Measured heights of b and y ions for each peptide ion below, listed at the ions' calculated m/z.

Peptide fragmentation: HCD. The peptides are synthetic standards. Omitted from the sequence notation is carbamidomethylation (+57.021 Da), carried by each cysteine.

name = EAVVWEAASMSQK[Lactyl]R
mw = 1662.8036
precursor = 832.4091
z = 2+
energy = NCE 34
| MZ | RelativeIntensity | assignment |
| :--- | :--- | :--- |
| 175.119 | 234 | y1 |
| 201.087 | 566 | b2 |
| 300.155 | 573 | b3 |
| 375.235 | 69 | y2 |
| 399.224 | 119 | b4 |
| 503.294 | 40 | y3 |
| 585.303 | 66 | b5 |
| 590.326 | 316 | y4 |
| 714.346 | 47 | b6 |
| 721.366 | 142 | y5 |
| 808.398 | 464 | y6 |
| 856.420 | 27 | b8 |
| 879.435 | 528 | y7 |
| 943.452 | 27 | b9 |
| 950.472 | 844 | y8 |
| 1079.515 | 758 | y9 |
| 1265.594 | 1000 | y10 |
| 1364.663 | 307 | y11 |
| 1463.731 | 20 | y12 |

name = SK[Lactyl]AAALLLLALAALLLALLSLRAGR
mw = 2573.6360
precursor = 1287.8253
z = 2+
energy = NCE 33
| MZ | RelativeIntensity | assignment |
| :--- | :--- | :--- |
| 175.119 | 1000 | y1 |
| 359.193 | 384 | b3 |
| 430.230 | 895 | b4 |
| 501.267 | 328 | b5 |

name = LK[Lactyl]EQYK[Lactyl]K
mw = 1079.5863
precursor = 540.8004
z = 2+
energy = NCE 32
| MZ | RelativeIntensity | assignment |
| :--- | :--- | :--- |
| 147.113 | 347 | y1 |
| 314.207 | 396 | b2 |
| 347.229 | 359 | y2 |
| 443.250 | 116 | b3 |
| 484.258 | 162 | y6^2 |
| 510.292 | 405 | y3 |
| 571.309 | 40 | b4 |
| 638.351 | 142 | y4 |
| 734.372 | 66 | b5 |
| 767.393 | 1000 | y5 |
| 934.488 | 7 | b6 |
| 967.509 | 323 | y6 |

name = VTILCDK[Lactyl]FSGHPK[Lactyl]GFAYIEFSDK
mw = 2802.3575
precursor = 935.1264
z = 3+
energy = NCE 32
| MZ | RelativeIntensity | assignment |
| :--- | :--- | :--- |
| 147.113 | 215 | y1 |
| 201.123 | 855 | b2 |
| 262.140 | 380 | y2 |
| 314.207 | 735 | b3 |
| 349.172 | 583 | y3 |
| 427.292 | 258 | b4 |
| 451.736 | 276 | b7^2 |
| 496.240 | 1000 | y4 |
| 587.322 | 79 | b5 |
| 625.283 | 628 | y5 |
| 737.367 | 682 | y12^2 |
| 738.367 | 541 | y6 |
| 805.896 | 157 | y13^2 |
| 877.923 | 608 | y15^2 |
| 951.457 | 47 | y16^2 |
| 1051.515 | 538 | y17^2 |
| 1109.029 | 929 | y18^2 |
| 1119.536 | 302 | y9 |
| 1154.570 | 139 | b19^2 |
| 1176.557 | 750 | y10 |
| 1473.726 | 944 | y12 |
| 1627.815 | 102 | b13 |

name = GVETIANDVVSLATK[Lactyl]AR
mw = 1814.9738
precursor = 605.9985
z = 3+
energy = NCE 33
| MZ | RelativeIntensity | assignment |
| :--- | :--- | :--- |
| 157.097 | 355 | b2 |
| 175.119 | 321 | y1 |
| 246.156 | 189 | y2 |
| 274.164 | 47 | y4^2 |
| 286.140 | 66 | b3 |
| 387.187 | 117 | b4 |
| 446.272 | 213 | y3 |
| 500.271 | 36 | b5 |
| 547.320 | 721 | y4 |
| 618.357 | 990 | y5 |
| 731.441 | 283 | y6 |
| 800.378 | 111 | b8 |
| 818.473 | 1000 | y7 |
| 899.447 | 42 | b9 |
| 917.541 | 566 | y8 |
| 1016.610 | 56 | y9 |
| 1131.637 | 43 | y10 |
| 1245.680 | 44 | y11 |
| 1316.717 | 76 | y12 |

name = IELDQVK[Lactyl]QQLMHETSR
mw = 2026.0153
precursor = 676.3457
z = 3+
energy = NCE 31
| MZ | RelativeIntensity | assignment |
| :--- | :--- | :--- |
| 175.119 | 309 | y1 |
| 243.134 | 1000 | b2 |
| 262.151 | 75 | y2 |
| 315.154 | 64 | y5^2 |
| 356.218 | 75 | b3 |
| 363.199 | 196 | y3 |
| 437.216 | 33 | y7^2 |
| 471.245 | 56 | b4 |
| 492.241 | 234 | y4 |
| 501.245 | 24 | y8^2 |
| 513.777 | 13 | b8^2 |
| 565.275 | 103 | y9^2 |
| 629.300 | 393 | y5 |
| 665.333 | 436 | y10^2 |
| 698.372 | 74 | b6 |
| 699.869 | 21 | b11^2 |
| 714.867 | 339 | y11^2 |
| 760.341 | 199 | y6 |
| 778.896 | 108 | y12^2 |
| 836.410 | 331 | y13^2 |
| 873.425 | 205 | y7 |
| 892.952 | 599 | y14^2 |
| 898.488 | 5 | b7 |
| 957.473 | 134 | y15^2 |
| 1001.483 | 172 | y8 |
| 1129.542 | 223 | y9 |
| 1154.605 | 18 | b9 |
| 1329.658 | 235 | y10 |
| 1428.726 | 15 | y11 |

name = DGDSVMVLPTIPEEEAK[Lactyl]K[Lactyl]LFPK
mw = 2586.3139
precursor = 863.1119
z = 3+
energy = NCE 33
| MZ | RelativeIntensity | assignment |
| :--- | :--- | :--- |
| 147.113 | 345 | y1 |
| 173.056 | 180 | b2 |
| 244.166 | 934 | y2 |
| 288.083 | 110 | b3 |
| 375.115 | 91 | b4 |
| 391.234 | 586 | y3 |
| 474.183 | 149 | b5 |
| 504.318 | 78 | y4 |
| 605.224 | 270 | b6 |
| 704.292 | 234 | b7 |
| 704.434 | 184 | y5 |
| 730.388 | 354 | y11^2 |
| 817.376 | 186 | b8 |
| 885.980 | 54 | y14^2 |
| 904.550 | 197 | y6 |
| 975.587 | 205 | y7 |
| 1104.630 | 152 | y8 |
| 1233.672 | 239 | y9 |
| 1362.715 | 110 | y10 |
| 1459.768 | 1000 | y11 |
| 1770.952 | 68 | y14 |

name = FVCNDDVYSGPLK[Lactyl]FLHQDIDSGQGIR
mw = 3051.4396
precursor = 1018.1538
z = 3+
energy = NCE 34
| MZ | RelativeIntensity | assignment |
| :--- | :--- | :--- |
| 175.119 | 443 | y1 |
| 247.144 | 273 | b2 |
| 345.224 | 124 | y3 |
| 617.337 | 987 | y6 |
| 732.363 | 211 | y7 |
| 843.434 | 144 | y14^2 |
| 845.448 | 423 | y8 |
| 960.474 | 514 | y9 |
| 977.013 | 140 | y17^2 |
| 1020.529 | 186 | y18^2 |
| 1088.533 | 588 | y10 |
| 1102.061 | 140 | y19^2 |
| 1225.592 | 1000 | y11 |
| 1338.676 | 529 | y12 |
| 1485.745 | 590 | y13 |
| 1685.861 | 195 | y14 |

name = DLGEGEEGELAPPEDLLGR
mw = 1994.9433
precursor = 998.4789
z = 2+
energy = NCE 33
| MZ | RelativeIntensity | assignment |
| :--- | :--- | :--- |
| 175.119 | 169 | y1 |
| 229.118 | 61 | b2 |
| 232.140 | 64 | y2 |
| 286.140 | 82 | b3 |
| 458.309 | 140 | y4 |
| 573.336 | 45 | y5 |
| 787.310 | 56 | b8 |
| 799.431 | 51 | y7 |
| 896.484 | 1000 | y8 |
| 967.521 | 189 | y9 |
| 1080.605 | 155 | y10 |
| 1266.669 | 133 | y12 |
| 1395.711 | 91 | y13 |
| 1524.754 | 261 | y14 |
| 1581.776 | 92 | y15 |

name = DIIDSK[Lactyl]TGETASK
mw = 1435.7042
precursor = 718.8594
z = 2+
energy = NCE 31
| MZ | RelativeIntensity | assignment |
| :--- | :--- | :--- |
| 147.113 | 285 | y1 |
| 229.118 | 1000 | b2 |
| 234.145 | 143 | y2 |
| 305.182 | 48 | y3 |
| 342.202 | 211 | b3 |
| 406.230 | 76 | y4 |
| 447.232 | 60 | y8^2 |
| 457.229 | 53 | b4 |
| 490.748 | 74 | y9^2 |
| 535.272 | 11 | y5 |
| 544.261 | 6 | b5 |
| 548.262 | 43 | y10^2 |
| 592.294 | 132 | y6 |
| 602.291 | 31 | b11^2 |
| 604.804 | 28 | y11^2 |
| 661.346 | 31 | y12^2 |
| 693.341 | 330 | y7 |
| 893.457 | 21 | y8 |
| 980.490 | 135 | y9 |
| 1095.516 | 318 | y10 |
| 1208.600 | 137 | y11 |